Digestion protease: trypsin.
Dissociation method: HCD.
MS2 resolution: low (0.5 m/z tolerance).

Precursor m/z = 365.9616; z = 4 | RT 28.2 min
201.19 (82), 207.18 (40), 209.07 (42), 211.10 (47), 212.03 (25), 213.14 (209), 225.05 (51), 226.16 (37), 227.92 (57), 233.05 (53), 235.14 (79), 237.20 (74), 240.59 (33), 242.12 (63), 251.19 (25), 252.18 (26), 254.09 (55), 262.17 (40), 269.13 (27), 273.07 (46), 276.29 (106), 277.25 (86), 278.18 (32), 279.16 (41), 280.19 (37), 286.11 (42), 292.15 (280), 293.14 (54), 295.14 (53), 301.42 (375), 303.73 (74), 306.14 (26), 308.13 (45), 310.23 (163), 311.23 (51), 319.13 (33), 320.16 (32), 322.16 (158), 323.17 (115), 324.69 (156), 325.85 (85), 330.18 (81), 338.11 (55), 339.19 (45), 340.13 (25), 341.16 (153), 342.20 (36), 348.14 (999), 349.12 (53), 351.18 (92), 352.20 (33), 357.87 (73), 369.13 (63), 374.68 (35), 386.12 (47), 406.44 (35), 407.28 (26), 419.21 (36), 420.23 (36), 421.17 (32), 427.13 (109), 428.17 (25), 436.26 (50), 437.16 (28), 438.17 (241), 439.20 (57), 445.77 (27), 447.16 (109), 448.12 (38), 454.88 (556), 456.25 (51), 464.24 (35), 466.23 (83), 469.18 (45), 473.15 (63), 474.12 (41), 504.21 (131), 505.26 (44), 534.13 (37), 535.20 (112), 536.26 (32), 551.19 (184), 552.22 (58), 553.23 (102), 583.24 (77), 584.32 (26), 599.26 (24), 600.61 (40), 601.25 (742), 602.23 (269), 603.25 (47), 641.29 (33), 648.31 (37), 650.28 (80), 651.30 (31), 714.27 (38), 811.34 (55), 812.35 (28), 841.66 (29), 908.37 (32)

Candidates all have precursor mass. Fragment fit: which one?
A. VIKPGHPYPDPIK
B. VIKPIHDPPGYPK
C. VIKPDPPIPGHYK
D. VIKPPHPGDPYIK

C fits best.

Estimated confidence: 99%
Annotation: 601.25 y5, 454.88 y8^2, 301.42 y5^2, 292.15 y2-H2O, 602.23 y5+i, 438.17 b4, 213.14 b2, 310.23 y2, 341.16 b3, 504.21 y4, 535.20 b5-H2O, 447.16 y3, 553.23 b5, 650.28 b6, 439.20 b4+i, 811.34 y7, 505.26 y4+i, 448.12 y3+i, 714.27 y6, 908.37 y8, 651.30 b6+i, 812.35 y7+i